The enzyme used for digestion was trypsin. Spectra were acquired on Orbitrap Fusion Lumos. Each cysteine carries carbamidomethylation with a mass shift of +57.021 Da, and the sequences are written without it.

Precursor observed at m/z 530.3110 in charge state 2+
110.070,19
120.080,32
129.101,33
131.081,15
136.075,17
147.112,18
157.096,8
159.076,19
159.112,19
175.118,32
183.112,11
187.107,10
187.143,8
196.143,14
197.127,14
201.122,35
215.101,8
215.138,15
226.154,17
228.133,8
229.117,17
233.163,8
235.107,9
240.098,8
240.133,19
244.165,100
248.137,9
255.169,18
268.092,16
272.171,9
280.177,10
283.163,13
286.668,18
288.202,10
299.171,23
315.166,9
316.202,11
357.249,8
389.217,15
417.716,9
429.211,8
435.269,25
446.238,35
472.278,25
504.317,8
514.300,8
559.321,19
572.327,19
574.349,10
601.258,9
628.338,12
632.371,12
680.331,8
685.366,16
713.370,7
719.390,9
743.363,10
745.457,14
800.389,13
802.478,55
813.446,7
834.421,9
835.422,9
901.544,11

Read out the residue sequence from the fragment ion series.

The precursor's neutral mass is 1058.607 Da, given m/z 530.3110 and charge 2+.

Take water plus a proton (19.018) as the start and read the y series from the C-terminus:
y1 147.112: +128.094 = K
y2 244.165: +97.053 = P
y3 357.249: +113.084 = L/I
y4 504.317: +147.068 = F
y5 632.371: +128.054 = Q
y6 745.457: +113.086 = L/I
y7 802.478: +57.021 = G
y8 901.544: +99.066 = V
Spacing between the final y ion and MH+: 158.07 = maybe A + S, or G + T; order not shown

From a start of one proton (1.007), the b ions read from the N-terminal end:
b2 159.076: +158.069 = maybe A + S, or G + T; order not shown
b(n) 315.166: +156.090 = maybe R, or G + V; order not shown

That gives [158.069 Da]VGLQFLPK; these steps do not settle the rest. Mass does not tell L from I, so L stands for either.

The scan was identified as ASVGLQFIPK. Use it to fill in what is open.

158.069 Da is AS, whose residues add up to 158.069.
The whole peptide comes to 1058.612 Da, against 1058.607 measured.

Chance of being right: 99%
Peak assignments:
120.080,imm F
129.101,y1-18
131.081,a2
147.112,y1
159.076,b2
226.154,y2-18
240.133,b3-18
244.165,y2
299.171,GLQ internal
315.166,b4
357.249,y3
389.217,LQF internal
446.238,GLQF internal
504.317,y4
632.371,y5
685.366,b7-18
745.457,y6
802.478,y7
901.544,y8